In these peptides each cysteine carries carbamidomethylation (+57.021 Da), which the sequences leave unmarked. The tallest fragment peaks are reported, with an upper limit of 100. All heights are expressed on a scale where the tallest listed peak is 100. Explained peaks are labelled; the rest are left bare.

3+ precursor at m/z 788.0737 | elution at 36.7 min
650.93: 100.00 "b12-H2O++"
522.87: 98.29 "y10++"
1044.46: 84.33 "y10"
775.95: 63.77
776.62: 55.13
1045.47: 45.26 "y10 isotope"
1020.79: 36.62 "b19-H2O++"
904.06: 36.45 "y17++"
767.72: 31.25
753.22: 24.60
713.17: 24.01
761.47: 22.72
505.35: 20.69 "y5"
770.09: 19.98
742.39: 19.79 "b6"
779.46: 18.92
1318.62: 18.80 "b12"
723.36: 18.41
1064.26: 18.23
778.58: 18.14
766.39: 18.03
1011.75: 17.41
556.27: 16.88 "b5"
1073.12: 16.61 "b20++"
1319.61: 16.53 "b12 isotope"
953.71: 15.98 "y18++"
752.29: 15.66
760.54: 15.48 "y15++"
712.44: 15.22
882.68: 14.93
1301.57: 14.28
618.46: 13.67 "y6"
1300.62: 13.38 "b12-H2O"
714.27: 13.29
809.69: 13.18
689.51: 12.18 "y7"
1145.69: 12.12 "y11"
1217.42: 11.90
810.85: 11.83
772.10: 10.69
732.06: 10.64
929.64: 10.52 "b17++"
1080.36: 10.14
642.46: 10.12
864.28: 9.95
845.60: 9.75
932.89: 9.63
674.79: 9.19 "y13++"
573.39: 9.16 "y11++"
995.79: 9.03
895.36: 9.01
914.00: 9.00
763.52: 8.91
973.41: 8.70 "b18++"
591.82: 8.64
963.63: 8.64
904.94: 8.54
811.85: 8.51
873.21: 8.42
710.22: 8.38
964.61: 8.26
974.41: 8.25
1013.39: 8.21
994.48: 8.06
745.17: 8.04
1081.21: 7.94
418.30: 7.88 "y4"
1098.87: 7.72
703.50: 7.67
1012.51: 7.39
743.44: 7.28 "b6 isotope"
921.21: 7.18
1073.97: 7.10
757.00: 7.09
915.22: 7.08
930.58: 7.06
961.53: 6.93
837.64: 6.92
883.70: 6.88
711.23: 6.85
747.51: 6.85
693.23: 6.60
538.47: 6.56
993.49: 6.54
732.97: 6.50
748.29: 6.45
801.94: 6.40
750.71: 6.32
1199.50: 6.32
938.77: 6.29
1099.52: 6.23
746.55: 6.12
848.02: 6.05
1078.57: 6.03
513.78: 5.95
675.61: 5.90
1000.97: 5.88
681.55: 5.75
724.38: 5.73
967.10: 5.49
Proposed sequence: LTLEVWTDGTTTPEEALSLSAK, high
PTMs: none; Elemental formula: C104H168N24O38; Calculated monoisotopic mass: 2361.1951 Da; Share of listed intensity explained: 42%; Bond coverage: 12 of 21; Species: Eubacterium limosum

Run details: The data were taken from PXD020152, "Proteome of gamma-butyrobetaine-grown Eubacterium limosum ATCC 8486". Species: Eubacterium limosum. The peptides come from proteins digested with trypsin. Instrument for these spectra: Orbitrap Fusion. Fragment tolerance: 0.5 m/z.